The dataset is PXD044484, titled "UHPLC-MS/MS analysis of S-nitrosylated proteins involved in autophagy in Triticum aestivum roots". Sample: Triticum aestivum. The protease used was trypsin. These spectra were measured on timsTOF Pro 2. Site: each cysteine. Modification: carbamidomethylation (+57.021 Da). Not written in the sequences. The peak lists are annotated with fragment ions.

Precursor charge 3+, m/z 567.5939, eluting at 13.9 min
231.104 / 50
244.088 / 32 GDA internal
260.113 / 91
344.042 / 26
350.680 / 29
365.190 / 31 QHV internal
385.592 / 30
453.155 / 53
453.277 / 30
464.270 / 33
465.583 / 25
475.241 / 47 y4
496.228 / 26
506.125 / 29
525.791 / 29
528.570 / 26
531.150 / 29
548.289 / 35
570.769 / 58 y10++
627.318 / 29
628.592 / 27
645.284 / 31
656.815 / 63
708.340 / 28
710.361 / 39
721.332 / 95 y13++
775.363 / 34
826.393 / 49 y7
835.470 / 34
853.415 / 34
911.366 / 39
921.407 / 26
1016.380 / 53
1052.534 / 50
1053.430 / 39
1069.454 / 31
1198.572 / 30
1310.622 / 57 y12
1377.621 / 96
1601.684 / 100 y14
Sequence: VCMLGDAQHVDQAEK - 90%
PTMs: only the fixed ones; Calculated monoisotopic mass: 1699.7658 Da; Mass error: -3.5 ppm; Intensity explained: 28%; Protein: Ribosomal protein (LOC606334, Q5I7L3); Position in protein: 64-78; Taxon: Triticum aestivum; Observed mass: 1699.760 Da